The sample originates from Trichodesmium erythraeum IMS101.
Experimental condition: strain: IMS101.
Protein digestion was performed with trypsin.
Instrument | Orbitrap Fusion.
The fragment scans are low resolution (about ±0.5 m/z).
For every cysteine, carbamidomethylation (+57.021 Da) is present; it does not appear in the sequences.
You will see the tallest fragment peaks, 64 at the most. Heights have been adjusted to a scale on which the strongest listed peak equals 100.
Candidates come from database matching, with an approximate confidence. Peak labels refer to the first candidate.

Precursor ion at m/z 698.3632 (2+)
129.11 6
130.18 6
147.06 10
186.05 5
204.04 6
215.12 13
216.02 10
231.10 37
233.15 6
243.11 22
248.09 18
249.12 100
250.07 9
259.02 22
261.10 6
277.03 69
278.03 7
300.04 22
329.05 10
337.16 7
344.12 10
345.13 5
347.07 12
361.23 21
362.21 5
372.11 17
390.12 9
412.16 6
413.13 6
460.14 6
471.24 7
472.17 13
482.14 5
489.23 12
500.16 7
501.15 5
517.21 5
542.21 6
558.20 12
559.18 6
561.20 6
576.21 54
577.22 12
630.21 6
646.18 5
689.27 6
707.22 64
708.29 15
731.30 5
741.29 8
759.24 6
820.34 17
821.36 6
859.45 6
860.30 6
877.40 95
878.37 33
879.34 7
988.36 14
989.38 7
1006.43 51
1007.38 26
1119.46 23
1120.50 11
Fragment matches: 147.06 -> y1 +K; 248.09 -> y2 +T; 361.23 -> y3 +L; 489.23 -> y4 +Q; 707.22 -> y6 +MS; 877.40 -> y8 +GL; 1006.43 -> y9 +E; 1119.46 -> y10 +L; 277.03 -> b2 +EF; 390.12 -> b3 +L; 129.11 -> y1-18; 231.10 -> y2-17; 344.12 -> y3-17; 471.24 -> y4-18; 472.17 -> y4-17; 859.45 -> y8-18; 860.30 -> y8-17; 988.36 -> y9-18; 259.02 -> b2-18; 372.11 -> b3-18; 249.12 -> a2; 558.20 -> b5-18 or y5-18; 576.21 -> y5 or b5; 820.34 -> y7 or b7; 708.29 -> y6+i; 878.37 -> y8+i; 1007.38 -> y9+i; 1120.50 -> y10+i
Peptide matches: {"EFLEGLMSQLTK": "99%"}
Formula: C62H102N14O20S; Matched intensity: 74%; Bond coverage: 8 of 11; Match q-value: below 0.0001; Species: Trichodesmium erythraeum